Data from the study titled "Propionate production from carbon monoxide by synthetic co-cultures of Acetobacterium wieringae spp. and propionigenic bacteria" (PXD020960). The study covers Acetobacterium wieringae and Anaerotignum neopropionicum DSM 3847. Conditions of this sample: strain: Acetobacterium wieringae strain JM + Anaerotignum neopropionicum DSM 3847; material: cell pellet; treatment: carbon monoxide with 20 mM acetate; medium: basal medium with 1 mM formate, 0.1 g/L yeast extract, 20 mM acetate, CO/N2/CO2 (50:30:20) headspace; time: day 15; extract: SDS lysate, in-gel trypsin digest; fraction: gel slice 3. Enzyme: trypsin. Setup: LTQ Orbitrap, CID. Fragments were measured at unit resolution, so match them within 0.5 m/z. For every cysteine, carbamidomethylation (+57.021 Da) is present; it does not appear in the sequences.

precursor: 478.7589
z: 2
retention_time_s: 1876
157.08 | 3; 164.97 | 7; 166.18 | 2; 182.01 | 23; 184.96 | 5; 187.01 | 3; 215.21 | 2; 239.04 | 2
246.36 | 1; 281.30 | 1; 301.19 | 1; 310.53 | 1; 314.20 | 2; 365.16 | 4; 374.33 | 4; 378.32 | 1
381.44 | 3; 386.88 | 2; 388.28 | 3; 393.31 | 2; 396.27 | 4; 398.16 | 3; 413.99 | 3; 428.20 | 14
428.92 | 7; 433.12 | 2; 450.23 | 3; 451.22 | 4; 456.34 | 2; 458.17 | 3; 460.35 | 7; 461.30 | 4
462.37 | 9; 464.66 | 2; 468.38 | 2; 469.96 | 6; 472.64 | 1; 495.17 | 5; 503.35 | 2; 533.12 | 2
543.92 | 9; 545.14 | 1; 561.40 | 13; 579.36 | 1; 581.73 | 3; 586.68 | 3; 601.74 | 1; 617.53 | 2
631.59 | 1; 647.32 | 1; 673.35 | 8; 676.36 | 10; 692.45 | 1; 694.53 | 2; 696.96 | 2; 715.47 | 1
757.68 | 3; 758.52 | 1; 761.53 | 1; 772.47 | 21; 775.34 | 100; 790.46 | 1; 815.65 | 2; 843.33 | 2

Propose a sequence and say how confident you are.
KYGIVDVY
P(correct): 95%

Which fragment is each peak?
775.34: b7
182.01: y1
561.40: b5
676.36: b6
462.37: b4
495.17: y4
396.27: y3

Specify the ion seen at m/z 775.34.
The peak at m/z 775.34 comes from b7, that is, the first 7 residues (KYGIVDV), charge 1+.